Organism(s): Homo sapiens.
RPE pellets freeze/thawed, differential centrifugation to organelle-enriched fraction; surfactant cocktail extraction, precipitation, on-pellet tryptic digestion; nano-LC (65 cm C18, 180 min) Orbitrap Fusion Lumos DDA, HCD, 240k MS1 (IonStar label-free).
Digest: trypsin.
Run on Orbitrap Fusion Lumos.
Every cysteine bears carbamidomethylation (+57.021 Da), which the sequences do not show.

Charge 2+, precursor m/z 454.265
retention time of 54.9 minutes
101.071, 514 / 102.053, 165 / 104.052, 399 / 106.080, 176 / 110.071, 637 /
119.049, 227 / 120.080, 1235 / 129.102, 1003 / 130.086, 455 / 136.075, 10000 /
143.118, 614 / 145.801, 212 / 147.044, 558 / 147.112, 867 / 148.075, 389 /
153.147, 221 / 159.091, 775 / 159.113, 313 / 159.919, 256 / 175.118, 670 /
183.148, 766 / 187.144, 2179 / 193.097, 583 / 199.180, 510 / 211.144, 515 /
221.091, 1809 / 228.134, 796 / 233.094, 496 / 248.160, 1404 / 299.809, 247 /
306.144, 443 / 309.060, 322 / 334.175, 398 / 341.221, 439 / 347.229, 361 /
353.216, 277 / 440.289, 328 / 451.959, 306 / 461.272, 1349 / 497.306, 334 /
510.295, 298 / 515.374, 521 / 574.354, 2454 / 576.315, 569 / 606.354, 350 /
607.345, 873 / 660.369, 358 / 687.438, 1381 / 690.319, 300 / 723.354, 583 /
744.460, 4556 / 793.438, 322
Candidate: YGLLNVTK (confidence 0.99)
Calculated monoisotopic mass: 906.5175 Da; Explained intensity: 61%; From protein: Rho GTPase-activating protein 12 (ARHGAP12, Q8IWW6); Location: 467-474; Observed mass: 906.515 Da
Peaks accounted for: [(147.11, "y(1)"), (248.16, "y(2)"), (347.23, "y(3)"), (461.27, "y(4)"), (574.35, "y(5)"), (687.44, "y(6)"), (744.46, "y(7)"), (221.09, "b(2)"), (334.18, "b(3)"), (660.37, "b(6)"), (129.10, "y(1)-H2O"), (130.09, "y(1)-NH3"), (193.10, "a(2)"), (228.13, "int LN"), (440.29, "int LLNV"), (136.08, "Y immonium")]